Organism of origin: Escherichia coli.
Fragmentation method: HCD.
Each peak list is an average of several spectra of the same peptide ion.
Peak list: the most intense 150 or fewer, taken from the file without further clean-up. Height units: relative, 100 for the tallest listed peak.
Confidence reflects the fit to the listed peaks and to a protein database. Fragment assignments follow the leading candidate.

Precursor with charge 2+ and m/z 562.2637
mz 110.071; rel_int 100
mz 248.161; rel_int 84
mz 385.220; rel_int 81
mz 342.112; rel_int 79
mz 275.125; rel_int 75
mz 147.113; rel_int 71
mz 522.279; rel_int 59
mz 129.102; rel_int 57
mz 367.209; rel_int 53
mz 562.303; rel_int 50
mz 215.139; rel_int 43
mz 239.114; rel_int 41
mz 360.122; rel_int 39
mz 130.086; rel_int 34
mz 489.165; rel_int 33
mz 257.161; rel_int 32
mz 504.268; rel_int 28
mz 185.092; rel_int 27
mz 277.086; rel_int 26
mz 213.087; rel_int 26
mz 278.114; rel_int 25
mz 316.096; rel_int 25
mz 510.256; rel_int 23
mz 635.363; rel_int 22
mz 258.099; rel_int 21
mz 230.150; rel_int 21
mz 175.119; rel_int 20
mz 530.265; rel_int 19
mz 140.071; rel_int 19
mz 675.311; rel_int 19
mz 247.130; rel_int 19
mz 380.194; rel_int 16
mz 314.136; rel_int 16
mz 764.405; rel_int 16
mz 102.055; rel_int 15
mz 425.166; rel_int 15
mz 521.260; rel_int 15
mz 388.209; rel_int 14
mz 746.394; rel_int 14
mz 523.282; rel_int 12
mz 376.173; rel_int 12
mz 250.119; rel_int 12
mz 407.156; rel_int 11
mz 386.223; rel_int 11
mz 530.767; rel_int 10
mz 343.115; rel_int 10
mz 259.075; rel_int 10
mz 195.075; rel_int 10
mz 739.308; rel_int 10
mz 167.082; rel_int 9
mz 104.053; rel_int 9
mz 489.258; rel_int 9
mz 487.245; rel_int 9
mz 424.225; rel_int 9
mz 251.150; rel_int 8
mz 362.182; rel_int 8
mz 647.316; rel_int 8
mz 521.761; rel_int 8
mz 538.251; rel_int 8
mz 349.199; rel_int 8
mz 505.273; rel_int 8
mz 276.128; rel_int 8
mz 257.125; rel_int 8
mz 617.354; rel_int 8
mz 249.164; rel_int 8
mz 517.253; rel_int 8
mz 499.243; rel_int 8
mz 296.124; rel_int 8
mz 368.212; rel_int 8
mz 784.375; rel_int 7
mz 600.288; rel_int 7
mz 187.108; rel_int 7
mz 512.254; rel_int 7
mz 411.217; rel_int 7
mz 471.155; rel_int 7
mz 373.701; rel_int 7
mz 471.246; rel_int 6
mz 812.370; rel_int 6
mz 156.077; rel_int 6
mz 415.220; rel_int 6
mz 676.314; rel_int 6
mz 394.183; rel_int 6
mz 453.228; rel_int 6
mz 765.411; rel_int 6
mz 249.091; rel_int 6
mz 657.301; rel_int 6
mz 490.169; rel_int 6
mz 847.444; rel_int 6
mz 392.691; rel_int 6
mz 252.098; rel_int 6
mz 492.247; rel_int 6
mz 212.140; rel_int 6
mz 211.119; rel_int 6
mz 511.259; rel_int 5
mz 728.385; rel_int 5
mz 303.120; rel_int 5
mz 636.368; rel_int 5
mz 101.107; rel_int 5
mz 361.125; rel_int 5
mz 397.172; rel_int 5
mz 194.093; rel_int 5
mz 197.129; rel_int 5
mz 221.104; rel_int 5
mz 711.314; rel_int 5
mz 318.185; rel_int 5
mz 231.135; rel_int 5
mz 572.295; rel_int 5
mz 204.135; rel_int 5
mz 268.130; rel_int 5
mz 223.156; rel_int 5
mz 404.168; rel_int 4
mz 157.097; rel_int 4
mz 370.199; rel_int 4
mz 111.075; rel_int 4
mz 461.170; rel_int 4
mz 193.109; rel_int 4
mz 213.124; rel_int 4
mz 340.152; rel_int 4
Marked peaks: 147.113 (y1 +K) | 248.161 (y2 +T) | 385.220 (y3 +H) | 522.279 (y4 +H) | 635.363 (y5 +I) | 318.185 (y5(2+)) | 764.405 (y6 +E) | 213.087 (b2 +Q[Gln->pyro-Glu]T) | 360.122 (b3 +M[Oxidation]) | 489.165 (b4 +E) | 739.308 (b6 +IH) | 129.102 (y1-18) | 130.086 (y1-17) | 230.150 (y2-18) | 231.135 (y2-17) | 367.209 (y3-18) | 504.268 (y4-18) | 617.354 (y5-18) | 746.394 (y6-18) | 373.701 (y6-18(2+)) | 847.444 (y7-64) | 195.075 (b2-18) | 296.124 (b3-64) | 342.112 (b3-18) | 425.166 (b4-64) | 471.155 (b4-18) | 538.251 (b5-64) | 675.311 (b6-64) | 812.370 (b7-64) | 185.092 (a2) | 461.170 (a4) | 711.314 (a6) | 530.265 (precursor-64(2+)) | 211.119 (int. HT-28) | 221.104 (int. HT-18) | 223.156 (int. IH-28) | 239.114 (int. HT) | 247.130 (int. HH-28) | 249.091 (int. TM[Oxidation]) | 251.150 (int. IH) | 259.075 (int. M[Oxidation]E-18) | 275.125 (int. HH) | 277.086 (int. M[Oxidation]E) | 362.182 (int. EIH-18) | 376.173 (int. HHT) | 380.194 (int. EIH) | 388.209 (int. IHH) | 489.258 (int. IHHT) | 517.253 (int. EIHH) | 101.107 (immonium K) | 102.055 (immonium E) | 104.053 (immonium M) | 110.071 (immonium H) | 111.075 (immonium H 13C) | 249.164 (y2 13C) | 276.128 (int. HH 13C) | 343.115 (b3-18 13C) | 361.125 (b3 13C) | 368.212 (y3-18 13C) | 386.223 (y3 13C) | 490.169 (b4 13C) | 505.273 (y4-18 13C) | 523.282 (y4 13C) | 530.767 (precursor-64(2+) 13C) | 636.368 (y5 13C) | 676.314 (b6-64 13C) | 765.411 (y6 13C)
Match: Q[Gln->pyro-Glu]TM[Oxidation]EIHHTK (confidence 99%)
Matched intensity: 72% | Bonds covered: 7 of 8 | Protein: Superoxide dismutase [Mn] (sodA, P00448) | Residues the ladder does not order: Q1-T2